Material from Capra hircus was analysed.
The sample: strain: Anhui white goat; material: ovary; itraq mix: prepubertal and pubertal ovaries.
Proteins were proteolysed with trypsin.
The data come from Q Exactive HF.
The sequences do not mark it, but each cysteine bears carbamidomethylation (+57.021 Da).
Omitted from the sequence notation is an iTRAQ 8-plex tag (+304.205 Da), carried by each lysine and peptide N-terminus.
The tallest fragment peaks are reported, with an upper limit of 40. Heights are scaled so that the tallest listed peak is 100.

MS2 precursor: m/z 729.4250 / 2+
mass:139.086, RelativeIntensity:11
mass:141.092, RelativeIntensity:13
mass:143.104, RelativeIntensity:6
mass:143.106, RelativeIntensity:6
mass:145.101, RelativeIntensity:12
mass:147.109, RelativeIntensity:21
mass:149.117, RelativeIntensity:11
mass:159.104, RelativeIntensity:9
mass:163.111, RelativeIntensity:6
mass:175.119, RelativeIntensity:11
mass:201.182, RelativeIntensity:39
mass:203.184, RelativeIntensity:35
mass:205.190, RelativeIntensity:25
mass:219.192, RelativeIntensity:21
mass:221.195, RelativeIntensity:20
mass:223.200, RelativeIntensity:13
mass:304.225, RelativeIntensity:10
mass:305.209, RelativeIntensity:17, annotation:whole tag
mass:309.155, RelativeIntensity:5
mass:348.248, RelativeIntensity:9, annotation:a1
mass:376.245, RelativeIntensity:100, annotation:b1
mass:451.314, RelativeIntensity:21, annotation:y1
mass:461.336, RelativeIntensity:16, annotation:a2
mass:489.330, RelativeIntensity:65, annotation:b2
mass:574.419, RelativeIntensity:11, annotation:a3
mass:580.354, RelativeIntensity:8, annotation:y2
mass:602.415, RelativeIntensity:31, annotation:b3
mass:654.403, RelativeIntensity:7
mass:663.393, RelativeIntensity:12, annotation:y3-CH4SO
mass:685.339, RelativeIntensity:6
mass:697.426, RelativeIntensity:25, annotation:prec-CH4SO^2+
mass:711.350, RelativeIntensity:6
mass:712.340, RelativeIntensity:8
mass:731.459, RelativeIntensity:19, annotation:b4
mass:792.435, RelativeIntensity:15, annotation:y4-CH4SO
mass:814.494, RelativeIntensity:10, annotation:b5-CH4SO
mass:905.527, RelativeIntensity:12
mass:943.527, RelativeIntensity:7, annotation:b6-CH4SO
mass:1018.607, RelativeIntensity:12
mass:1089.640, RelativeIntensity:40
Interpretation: ALIEM(ox)EK
Match confidence: confident
PTMs: oxidation on M5 | Formula: C50[13C]14H112N14[15N]2O19S | Theoretical neutral mass: 1456.8421 Da | Matched intensity: 50% | Cleavages seen: 6 of 6 | Neutral mass: 1456.835 Da